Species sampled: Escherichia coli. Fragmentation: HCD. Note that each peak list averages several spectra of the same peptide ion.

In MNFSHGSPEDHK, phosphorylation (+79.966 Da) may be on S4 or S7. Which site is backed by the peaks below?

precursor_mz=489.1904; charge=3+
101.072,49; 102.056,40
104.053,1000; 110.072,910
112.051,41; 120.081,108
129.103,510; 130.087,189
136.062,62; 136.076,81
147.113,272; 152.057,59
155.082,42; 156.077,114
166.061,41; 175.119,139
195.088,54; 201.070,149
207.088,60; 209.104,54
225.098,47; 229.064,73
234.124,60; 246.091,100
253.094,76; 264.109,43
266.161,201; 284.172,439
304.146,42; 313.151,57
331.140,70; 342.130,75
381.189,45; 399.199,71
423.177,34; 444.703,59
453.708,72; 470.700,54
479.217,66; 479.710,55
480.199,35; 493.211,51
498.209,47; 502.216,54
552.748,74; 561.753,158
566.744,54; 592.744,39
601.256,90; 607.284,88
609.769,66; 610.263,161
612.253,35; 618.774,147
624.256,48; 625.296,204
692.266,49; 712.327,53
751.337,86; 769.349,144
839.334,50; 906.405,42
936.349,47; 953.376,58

Evidence: y_8²⁺ at 453.708, y_6 at 712.327 and y_7 at 769.349. Fits S4. Does not fit S7. It is on S4, making the peptide MNFS(+79.97)HGSPEDHK.

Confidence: near certain, 99%
Ions assigned: 147.11 y_1 | 284.17 y_2 | 399.20 y_3 | 625.30 y_5 | 313.15 y_5²⁺ | 712.33 y_6 | 769.35 y_7 | 906.41 y_8 | 453.71 y_8²⁺ | 246.09 b_2 | 129.10 y_1-H2O | 130.09 y_1-NH3 | 266.16 y_2-H2O | 381.19 y_3-H2O | 607.28 y_5-H2O | 304.15 y_5-H2O²⁺ | 751.34 y_7-H2O | 444.70 y_8-H2O²⁺ | 561.75 y_10-H3PO4²⁺ | 618.77 y_11-H3PO4²⁺ | 229.06 b_2-NH3 | 195.09 int(HG) | 225.10 int(DH-CO) | 253.09 int(DH) | 342.13 int(PED) | 102.06 E immonium | 104.05 M immonium | 110.07 H immonium | 120.08 F immonium